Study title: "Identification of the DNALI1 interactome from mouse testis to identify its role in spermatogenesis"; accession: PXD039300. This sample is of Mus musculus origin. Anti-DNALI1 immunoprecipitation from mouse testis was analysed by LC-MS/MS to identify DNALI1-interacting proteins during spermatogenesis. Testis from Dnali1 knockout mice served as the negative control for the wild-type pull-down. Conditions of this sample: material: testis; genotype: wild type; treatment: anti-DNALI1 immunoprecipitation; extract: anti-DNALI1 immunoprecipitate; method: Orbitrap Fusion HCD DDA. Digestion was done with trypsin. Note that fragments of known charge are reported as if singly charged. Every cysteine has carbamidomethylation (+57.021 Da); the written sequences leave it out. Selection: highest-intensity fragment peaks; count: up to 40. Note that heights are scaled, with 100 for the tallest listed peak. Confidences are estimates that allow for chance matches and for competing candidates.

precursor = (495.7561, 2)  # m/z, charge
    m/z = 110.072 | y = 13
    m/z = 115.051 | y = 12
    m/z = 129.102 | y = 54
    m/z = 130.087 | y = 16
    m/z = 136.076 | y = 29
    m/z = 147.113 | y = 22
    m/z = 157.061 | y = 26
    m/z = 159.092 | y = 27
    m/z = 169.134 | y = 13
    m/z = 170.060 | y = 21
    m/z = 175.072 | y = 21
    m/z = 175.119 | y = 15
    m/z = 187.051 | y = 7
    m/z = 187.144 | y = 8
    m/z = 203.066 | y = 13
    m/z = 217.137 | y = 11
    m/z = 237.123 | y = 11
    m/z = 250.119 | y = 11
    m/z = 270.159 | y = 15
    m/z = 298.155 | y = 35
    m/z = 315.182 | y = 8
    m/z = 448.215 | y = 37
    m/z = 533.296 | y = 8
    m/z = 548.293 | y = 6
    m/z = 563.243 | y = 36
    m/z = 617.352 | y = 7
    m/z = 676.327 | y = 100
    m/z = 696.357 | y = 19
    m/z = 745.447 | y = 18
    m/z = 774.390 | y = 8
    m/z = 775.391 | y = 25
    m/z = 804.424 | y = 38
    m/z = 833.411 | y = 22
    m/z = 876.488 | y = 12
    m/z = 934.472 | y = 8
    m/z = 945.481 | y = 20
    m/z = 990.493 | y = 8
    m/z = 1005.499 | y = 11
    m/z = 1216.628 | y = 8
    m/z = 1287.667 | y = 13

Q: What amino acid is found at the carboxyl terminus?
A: That is arginine (R).

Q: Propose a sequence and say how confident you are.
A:
1. WKIDGSER: probable

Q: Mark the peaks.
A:
- imm(W), 159.092
- y1, 175.119
- b2-NH3, 298.155
- b2, 315.182
- y4, 448.215
- y5, 563.243
- y6, 676.327
- y7, 804.424

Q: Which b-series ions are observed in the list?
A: b2.

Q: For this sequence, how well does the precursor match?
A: The computed m/z is 495.7538; the error is therefore +4.6 ppm.